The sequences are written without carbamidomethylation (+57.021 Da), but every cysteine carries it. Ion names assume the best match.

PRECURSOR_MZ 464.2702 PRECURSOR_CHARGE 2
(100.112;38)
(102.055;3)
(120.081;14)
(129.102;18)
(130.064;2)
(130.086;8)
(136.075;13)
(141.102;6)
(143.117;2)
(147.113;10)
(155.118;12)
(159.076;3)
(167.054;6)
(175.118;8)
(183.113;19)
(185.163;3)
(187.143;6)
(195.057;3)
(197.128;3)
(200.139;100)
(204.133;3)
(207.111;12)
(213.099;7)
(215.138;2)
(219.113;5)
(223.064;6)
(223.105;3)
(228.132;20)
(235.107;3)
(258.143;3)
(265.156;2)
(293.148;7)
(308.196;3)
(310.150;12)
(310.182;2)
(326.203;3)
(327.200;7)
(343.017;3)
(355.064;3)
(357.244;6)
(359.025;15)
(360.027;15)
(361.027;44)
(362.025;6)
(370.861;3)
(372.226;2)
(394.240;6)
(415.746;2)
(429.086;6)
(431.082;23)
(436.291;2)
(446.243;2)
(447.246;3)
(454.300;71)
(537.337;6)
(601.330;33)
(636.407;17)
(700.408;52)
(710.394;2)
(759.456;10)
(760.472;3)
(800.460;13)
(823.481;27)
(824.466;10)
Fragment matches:
147.113 → y1
357.244 → y3
454.300 → y4
601.330 → y5
700.408 → y6
228.132 → b2
327.200 → b3
129.102 → y1-H2O
130.086 → y1-NH3
436.291 → y4-H2O
537.337 → y5-CH4SO
636.407 → y6-CH4SO
310.182 → b3-NH3
200.139 → a2
308.196 → int. PPI
Sequence: NLVM[Oxidation]PPIK
Conf.: 99%
Precursor mass error: -0.1 ppm
Intensity explained: 47%
Bond coverage: 5 of 7
Source protein: Bacillopeptidase F (bpr, P16397)
Protein positions: 692-699
Protein's organism: Bacillus subtilis
Peptide ends: one end was not made by the enzyme

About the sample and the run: The sample analysed here came from Bacillus subtilis. Sample conditions: strain: NCIB3610. The digest was prepared with trypsin. Instrument for these spectra: Q Exactive.